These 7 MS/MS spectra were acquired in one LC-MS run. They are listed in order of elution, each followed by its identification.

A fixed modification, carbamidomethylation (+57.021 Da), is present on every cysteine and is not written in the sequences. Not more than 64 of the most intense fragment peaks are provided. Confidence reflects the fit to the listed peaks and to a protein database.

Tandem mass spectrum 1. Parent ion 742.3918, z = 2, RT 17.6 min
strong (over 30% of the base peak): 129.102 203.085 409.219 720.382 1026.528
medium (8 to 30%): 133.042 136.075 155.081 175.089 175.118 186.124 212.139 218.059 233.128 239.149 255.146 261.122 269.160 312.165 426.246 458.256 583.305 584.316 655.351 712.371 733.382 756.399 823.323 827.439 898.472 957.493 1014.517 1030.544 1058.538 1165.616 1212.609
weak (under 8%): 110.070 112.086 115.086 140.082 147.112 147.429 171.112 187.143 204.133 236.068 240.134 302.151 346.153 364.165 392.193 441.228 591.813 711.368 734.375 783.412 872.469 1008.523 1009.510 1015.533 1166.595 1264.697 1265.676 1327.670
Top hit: MAVRQAATAGTPGPR [99%]
Error: -2.3 ppm
Observed mass: 1482.769 Da
Residues the ladder does not order: M1-A2, P12-G13
Assignments: {"y4-NH3": 409.219, "b2": 203.085, "y11": 1026.528, "a11": 1030.544, "y2-NH3": 255.146, "y10": 898.472, "b11": 1058.538, "y4": 426.246, "b4": 458.256, "y9": 827.439, "y8": 756.399, "y12-NH3": 1165.616, "parent-H2O++": 733.382, "a2": 175.089, "b10": 957.493, "y3-NH3": 312.165, "y7": 655.351, "y6": 584.316, "b13": 1212.609, "int PG": 155.081, "y12-NH3++": 583.305, "y1": 175.118, "b3": 302.151, "int AV": 171.112, "imm R-NH3": 112.086, "y11-NH3": 1009.510, "b7-NH3": 711.368, "y11-H2O": 1008.523, "b4-NH3": 441.228, "y12++": 591.813}

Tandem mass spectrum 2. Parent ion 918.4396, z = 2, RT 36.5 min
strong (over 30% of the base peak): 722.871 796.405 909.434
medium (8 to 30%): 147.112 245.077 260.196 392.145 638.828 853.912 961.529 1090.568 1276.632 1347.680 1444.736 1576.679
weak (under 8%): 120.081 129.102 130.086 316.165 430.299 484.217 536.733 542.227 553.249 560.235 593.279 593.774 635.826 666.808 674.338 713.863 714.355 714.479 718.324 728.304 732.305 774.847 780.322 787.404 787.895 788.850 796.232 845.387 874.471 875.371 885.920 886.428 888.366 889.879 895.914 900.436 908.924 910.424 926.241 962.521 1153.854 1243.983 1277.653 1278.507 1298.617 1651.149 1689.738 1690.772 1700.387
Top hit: EDFPAWESCRQGLIK [99%]
Error: -1.4 ppm
Observed mass: 1834.865 Da
Residues the ladder does not order: S8-R10
Assignments: {"y13++": 796.405, "y12++": 722.871, "parent-H2O++": 909.434, "y9": 1090.568, "b2": 245.077, "y12": 1444.736, "y8": 961.529, "y2": 260.196, "y10": 1276.632, "y11": 1347.680, "y1": 147.112, "b13": 1576.679, "y14++": 853.912, "b3": 392.145, "y10++": 638.828, "imm F": 120.081, "int PAWE": 484.217, "b14": 1689.738, "b5-H2O": 542.227, "b13++": 788.850, "b5": 560.235, "y12-NH3++": 714.355, "y1-H2O": 129.102, "y13-NH3++": 787.895, "b14++": 845.387, "y1-NH3": 130.086, "b7": 875.371, "y4": 430.299, "int FPA": 316.165, "y13-H2O++": 787.404, "b12++": 732.305, "y11++": 674.338, "b6-H2O": 728.304, "b10": 1278.507, "y12-H2O++": 713.863, "b13-NH3++": 780.322}

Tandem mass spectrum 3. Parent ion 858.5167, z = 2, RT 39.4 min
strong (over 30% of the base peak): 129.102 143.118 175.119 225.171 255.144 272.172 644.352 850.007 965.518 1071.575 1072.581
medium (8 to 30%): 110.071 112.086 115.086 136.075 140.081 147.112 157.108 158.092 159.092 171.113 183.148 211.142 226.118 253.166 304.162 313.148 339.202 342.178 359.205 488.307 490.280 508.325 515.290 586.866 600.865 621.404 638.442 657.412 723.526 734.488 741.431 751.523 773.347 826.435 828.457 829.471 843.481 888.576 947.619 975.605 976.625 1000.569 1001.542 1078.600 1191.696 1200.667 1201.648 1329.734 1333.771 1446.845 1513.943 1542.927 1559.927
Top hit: RLLAALLHSPQLVER [99%]
Error: -1.0 ppm
Observed mass: 1715.019 Da
Residues the ladder does not order: P10-Q11
Assignments: {"y1": 175.119, "parent-NH3++": 850.007, "y8": 965.518, "b11++": 600.865, "y6": 741.431, "y7": 828.457, "b7": 751.523, "int PQ": 226.118, "b9": 975.605, "b9++": 488.307, "imm H": 110.071, "imm R-NH3": 112.086, "b6-NH3": 621.404, "b12++": 657.412, "b8": 888.576, "y9": 1078.600, "int PQL": 339.202, "y1-NH3": 158.092, "b2-NH3": 253.166, "b5-NH3": 508.325, "y14-NH3": 1542.927, "a9": 947.619, "b6": 638.442, "y1-H2O": 157.108, "y14": 1559.927, "y13": 1446.845, "y2": 304.162, "y12": 1333.771, "y10": 1191.696, "b7-NH3": 734.488, "a7": 723.526}

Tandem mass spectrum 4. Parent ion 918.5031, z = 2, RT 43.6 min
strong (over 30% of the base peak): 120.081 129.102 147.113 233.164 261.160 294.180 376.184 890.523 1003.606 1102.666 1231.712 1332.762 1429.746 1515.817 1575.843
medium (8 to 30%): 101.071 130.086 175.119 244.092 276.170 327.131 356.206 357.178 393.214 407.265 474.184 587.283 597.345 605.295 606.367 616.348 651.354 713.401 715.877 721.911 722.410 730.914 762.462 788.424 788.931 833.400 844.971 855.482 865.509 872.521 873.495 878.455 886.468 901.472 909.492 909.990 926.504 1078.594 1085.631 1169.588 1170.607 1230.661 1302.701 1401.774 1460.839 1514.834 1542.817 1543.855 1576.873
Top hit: FLDQTEVLQRAQIFK [99%]
Error: -1.4 ppm
Observed mass: 1834.992 Da
Residues the ladder does not order: none
Assignments: {"a2": 233.164, "y2": 294.180, "y10": 1231.712, "y8": 1003.606, "y11": 1332.762, "imm F": 120.081, "b2": 261.160, "y1-H2O": 129.102, "y9": 1102.666, "y1": 147.113, "y7": 890.523, "b12": 1429.746, "y13": 1575.843, "b3": 376.184, "a13": 1514.834, "y13++ M+1": 788.931, "b13": 1542.817, "y12++": 730.914, "parent-NH3++": 909.990, "y6": 762.462, "y3": 407.265, "int DQ": 244.092, "y12-NH3++": 722.410, "y1-NH3": 130.086, "y13++": 788.424, "parent-H2O++": 909.492, "int LDQ": 357.178, "b11++": 651.354, "b10": 1230.661, "y7-NH3": 873.495, "y5": 606.367, "b5": 605.295, "b7": 833.400, "y2-H2O": 276.170, "y14++": 844.971, "int DQTE": 474.184, "b5-H2O": 587.283, "imm Q": 101.071, "y12-H2O++": 721.911, "int QRA": 356.206, "y9-NH3": 1085.631, "y12": 1460.839}

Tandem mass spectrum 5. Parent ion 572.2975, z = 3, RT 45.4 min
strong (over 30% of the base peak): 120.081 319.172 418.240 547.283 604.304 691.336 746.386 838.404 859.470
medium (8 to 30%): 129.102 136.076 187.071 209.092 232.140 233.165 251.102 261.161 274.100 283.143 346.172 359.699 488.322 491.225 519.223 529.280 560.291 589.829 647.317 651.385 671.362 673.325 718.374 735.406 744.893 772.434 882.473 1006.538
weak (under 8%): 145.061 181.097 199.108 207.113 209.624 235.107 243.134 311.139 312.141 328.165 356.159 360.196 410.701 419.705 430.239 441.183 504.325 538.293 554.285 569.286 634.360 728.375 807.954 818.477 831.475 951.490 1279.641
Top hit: EPFYKVLFSGEVSGR [99%]
Error: -1.1 ppm
Observed mass: 1713.871 Da
Residues the ladder does not order: K5-V6, G14-R15
Assignments: {"y7": 691.336, "imm F": 120.081, "y6": 604.304, "y4": 418.240, "b7-H2O": 859.470, "y3": 319.172, "b6-H2O": 746.386, "y5": 547.283, "y8": 838.404, "int LF-CO": 233.165, "y13++": 744.893, "b8-H2O": 1006.538, "int LF": 261.161, "y11++": 589.829, "b2-H2O": 209.092, "y7++": 346.172, "y12++": 671.362, "y14+++": 529.280, "b4-H2O": 519.223, "y2": 232.140, "b5-H2O": 647.317, "int FY-CO": 283.143, "int GE": 187.071, "y7-H2O": 673.325, "int KVLF": 488.322, "imm Y": 136.076, "int FS": 235.107, "y8++": 419.705, "y9": 951.490, "int SG": 145.061, "int FS-CO": 207.113, "b11-H2O": 1279.641, "y4++": 209.624, "y8-H2O++": 410.701, "int FY": 311.139, "a2": 199.108, "b7-H2O++": 430.239, "b3-H2O": 356.159}

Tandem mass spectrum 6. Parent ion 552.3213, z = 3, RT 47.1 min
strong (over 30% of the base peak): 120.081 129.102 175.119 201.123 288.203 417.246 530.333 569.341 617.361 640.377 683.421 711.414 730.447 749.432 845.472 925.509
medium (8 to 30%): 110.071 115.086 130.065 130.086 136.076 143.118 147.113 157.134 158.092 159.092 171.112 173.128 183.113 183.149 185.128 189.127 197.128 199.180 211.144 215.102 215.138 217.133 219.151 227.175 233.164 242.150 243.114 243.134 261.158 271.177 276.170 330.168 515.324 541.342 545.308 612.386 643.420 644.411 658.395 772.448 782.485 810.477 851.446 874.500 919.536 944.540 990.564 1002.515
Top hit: RILGEAAVDLSLELR [99%]
Error: +0.4 ppm
Observed mass: 1653.942 Da
Residues the ladder does not order: R1-E5
Assignments: {"b7": 711.414, "y5": 617.361, "b6": 640.377, "y7": 845.472, "y1": 175.119, "b9": 925.509, "y4": 530.333, "b5": 569.341, "y2": 288.203, "y3": 417.246, "a7": 683.421, "y6": 730.447, "int LS": 201.123, "int AAV": 242.150, "int IL-CO": 199.180, "int LS-CO": 173.128, "int LG-CO": 143.118, "int LG": 171.112, "a6": 612.386, "y8": 944.540, "int LE-CO": 215.138, "a8": 782.485, "y1-NH3": 158.092, "int VD": 215.102, "y2-NH3": 271.177, "int LE": 243.134, "int LS-H2O": 183.113, "a5": 541.342, "int IL": 227.175, "b5-H2O++": 276.170, "b8": 810.477, "int SLE": 330.168}

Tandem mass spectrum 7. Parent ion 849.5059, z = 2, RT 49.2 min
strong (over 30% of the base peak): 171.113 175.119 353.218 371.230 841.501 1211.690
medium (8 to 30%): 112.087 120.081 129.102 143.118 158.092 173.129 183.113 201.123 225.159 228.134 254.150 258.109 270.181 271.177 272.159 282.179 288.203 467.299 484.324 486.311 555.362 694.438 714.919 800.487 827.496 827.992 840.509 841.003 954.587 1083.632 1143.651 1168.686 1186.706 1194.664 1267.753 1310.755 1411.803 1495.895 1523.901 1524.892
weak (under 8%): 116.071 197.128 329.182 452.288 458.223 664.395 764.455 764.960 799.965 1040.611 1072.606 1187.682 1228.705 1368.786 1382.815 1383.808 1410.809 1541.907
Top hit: VAVTVQELFRAPVLR [99%]
Error: -0.9 ppm
Observed mass: 1696.997 Da
Residues the ladder does not order: Q6-E7, L8-R10, P12-V13
Assignments: {"y1": 175.119, "b2": 171.113, "b4-H2O": 353.218, "y7-NH3": 841.501, "y10-NH3": 1211.690, "b4": 371.230, "y5": 555.362, "b3": 270.181, "y9-NH3": 1083.632, "y8-NH3": 954.587, "y4": 484.324, "a2": 143.118, "int VT": 201.123, "y12-NH3": 1411.803, "a14": 1495.895, "y11-NH3": 1310.755, "y8++": 486.311, "int VT-CO": 173.129, "int AVT": 272.159, "int AVT-H2O": 254.150, "y6-NH3": 694.438, "b10": 1143.651, "y2-NH3": 271.177, "y4-NH3": 467.299, "y12++": 714.919, "int QE": 258.109, "imm F": 120.081, "b14 M+1": 1524.892, "int VQ": 228.134, "y2": 288.203, "y1-NH3": 158.092, "int VT-H2O": 183.113, "imm R-NH3": 112.087, "b14": 1523.901, "int TVQ": 329.182, "b5-H2O": 452.288, "y14++": 799.965, "y13++ M+1": 764.960, "a13 M+1": 1383.808, "b13": 1410.809, "a13": 1382.815, "int TVQE": 458.223, "y10": 1228.705, "int PV": 197.128, "y13++": 764.455, "y11++": 664.395}

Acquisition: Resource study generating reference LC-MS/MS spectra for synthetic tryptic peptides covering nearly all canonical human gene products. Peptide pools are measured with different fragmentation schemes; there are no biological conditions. Recorded for this sample: run type: standard. Frag. method: HCD. No biological sample was used; the peptides were synthesised.